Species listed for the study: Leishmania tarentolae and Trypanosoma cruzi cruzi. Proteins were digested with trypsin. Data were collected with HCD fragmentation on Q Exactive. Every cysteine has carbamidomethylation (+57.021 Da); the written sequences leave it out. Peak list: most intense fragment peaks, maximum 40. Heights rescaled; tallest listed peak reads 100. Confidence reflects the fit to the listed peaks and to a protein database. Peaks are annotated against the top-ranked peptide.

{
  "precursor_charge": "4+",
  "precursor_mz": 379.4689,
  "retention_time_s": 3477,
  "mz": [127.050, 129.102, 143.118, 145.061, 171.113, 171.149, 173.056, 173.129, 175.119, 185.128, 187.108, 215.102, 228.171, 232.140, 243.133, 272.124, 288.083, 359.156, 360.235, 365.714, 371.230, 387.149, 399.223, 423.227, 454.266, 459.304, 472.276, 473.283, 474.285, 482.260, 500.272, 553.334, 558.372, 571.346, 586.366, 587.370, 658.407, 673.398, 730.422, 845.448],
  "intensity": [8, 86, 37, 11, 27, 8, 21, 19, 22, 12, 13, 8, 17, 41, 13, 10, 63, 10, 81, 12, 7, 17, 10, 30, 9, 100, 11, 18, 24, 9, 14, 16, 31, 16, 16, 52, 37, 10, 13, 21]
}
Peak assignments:
* 175.119 = y1
* 232.140 = y2
* 360.235 = y3
* 459.304 = y4
* 558.372 = y5
* 673.398 = y6
* 730.422 = y7
* 365.714 = y7^2
* 845.448 = y8
* 423.227 = y8^2
* 228.171 = b2
* 571.346 = b5
* 553.334 = b5-H2O
* 145.061 = internal DG-CO
* 173.056 = internal DG
* 187.108 = internal VD-CO
* 215.102 = internal VD
* 243.133 = internal IE
* 272.124 = internal VDG
* 288.083 = internal DGD
* 371.230 = internal KIE
* 387.149 = internal VDGD
* 472.276 = internal KIET
Putative peptide: VKIETVDGDVVKGR
P(correct): 99%
Modified residues: none | Theoretical neutral mass: 1513.8464 Da | Explained intensity: 60% | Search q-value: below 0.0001 | From protein: Uncharacterized protein (LtaPh_2005600, A0A640KEI6) | Position in protein: 37-50 | Protein's organism: Leishmania tarentolae | Precursor neutral mass: 1513.846 Da